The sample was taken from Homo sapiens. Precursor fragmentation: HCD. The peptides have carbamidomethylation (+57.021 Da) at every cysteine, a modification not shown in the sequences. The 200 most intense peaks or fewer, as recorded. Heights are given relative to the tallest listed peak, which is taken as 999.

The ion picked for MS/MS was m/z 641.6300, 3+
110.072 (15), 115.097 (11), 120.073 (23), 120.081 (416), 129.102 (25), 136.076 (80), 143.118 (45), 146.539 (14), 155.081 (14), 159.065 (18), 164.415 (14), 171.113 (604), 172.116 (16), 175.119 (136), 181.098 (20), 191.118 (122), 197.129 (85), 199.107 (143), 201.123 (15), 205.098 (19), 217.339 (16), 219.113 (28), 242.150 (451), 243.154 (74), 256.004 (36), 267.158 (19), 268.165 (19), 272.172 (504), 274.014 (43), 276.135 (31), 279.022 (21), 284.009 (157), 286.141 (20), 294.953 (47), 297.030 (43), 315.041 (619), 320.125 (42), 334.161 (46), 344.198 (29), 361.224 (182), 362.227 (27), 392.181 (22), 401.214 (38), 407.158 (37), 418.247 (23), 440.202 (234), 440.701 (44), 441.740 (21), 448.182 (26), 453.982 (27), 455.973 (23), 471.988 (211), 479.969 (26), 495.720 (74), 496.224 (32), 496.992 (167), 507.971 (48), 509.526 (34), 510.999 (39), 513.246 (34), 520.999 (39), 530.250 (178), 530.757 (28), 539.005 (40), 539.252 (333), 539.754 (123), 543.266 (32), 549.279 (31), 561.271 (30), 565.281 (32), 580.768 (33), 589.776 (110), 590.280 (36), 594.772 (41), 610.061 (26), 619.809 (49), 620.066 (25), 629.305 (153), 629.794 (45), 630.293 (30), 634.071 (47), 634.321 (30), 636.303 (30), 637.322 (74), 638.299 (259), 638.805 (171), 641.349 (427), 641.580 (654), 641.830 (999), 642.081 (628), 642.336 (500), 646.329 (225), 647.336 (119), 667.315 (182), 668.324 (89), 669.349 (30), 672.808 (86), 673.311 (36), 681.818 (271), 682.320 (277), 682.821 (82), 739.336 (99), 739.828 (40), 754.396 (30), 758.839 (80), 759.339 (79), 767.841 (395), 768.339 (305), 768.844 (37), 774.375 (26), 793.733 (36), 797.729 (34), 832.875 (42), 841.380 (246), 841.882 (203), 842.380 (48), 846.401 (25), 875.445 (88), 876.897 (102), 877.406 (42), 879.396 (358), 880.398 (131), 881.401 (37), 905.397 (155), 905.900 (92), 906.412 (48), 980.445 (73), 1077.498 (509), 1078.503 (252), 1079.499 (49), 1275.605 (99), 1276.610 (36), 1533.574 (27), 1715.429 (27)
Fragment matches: 175.119 [y1] | 272.172 [y2] | 401.214 [y3] | 667.315 [y5] | 334.161 [y5^2] | 879.396 [y7] | 440.202 [y7^2] | 980.445 [y8] | 1077.498 [y9] | 539.252 [y9^2] | 589.776 [y10^2] | 1275.605 [y11] | 638.299 [y11^2] | 681.818 [y12^2] | 739.336 [y13^2] | 767.841 [y14^2] | 841.380 [y15^2] | 876.897 [y16^2] | 171.113 [b2] | 242.150 [b3] | 561.271 [b6] | 846.401 [b9] | 580.768 [y10-H2O^2] | 629.794 [y11-NH3^2] | 672.808 [y12-H2O^2] | 758.839 [y14-H2O^2] | 143.118 [a2] | 181.098 [int. PT-H2O] | 191.118 [int. AF-CO] | 199.107 [int. PT] | 205.098 [int. FG] | 219.113 [int. AF] | 276.135 [int. GAF] | 286.141 [int. SPT] | 320.125 [int. FGD] | 407.158 [int. FGDS] | 110.072 [immonium H] | 120.081 [immonium F] | 172.116 [b2 iso1] | 243.154 [b3 iso1] | 440.701 [y7^2 iso1] | 539.754 [y9^2 iso1] | 590.280 [y10^2 iso1] | 630.293 [y11-NH3^2 iso1] | 638.805 [y11^2 iso1] | 668.324 [y5 iso1] | 673.311 [y12-H2O^2 iso1] | 682.320 [y12^2 iso1] | 682.821 [y12^2 iso2] | 759.339 [y14-H2O^2 iso1] | 768.339 [y14^2 iso1] | 768.844 [y14^2 iso2] | 841.882 [y15^2 iso1] | 842.380 [y15^2 iso2] | 877.406 [y16^2 iso1] | 880.398 [y7 iso1] | 881.401 [y7 iso2] | 1078.503 [y9 iso1] | 1079.499 [y9 iso2] | 1276.610 [y11 iso1]
Best candidate: LGAFGDSPTPTPDHEEPR [90%]
Mods: none
Chemical formula: C83H123N23O30
Calculated monoisotopic mass: 1921.8806 Da
Matched intensity: 53%
Backbone bonds with an ion: 14 of 17
Protein's organism: Homo sapiens
Neutral mass: 1921.868 Da
Stretches of unproven order: L1-G2, P12-D13, H14-E15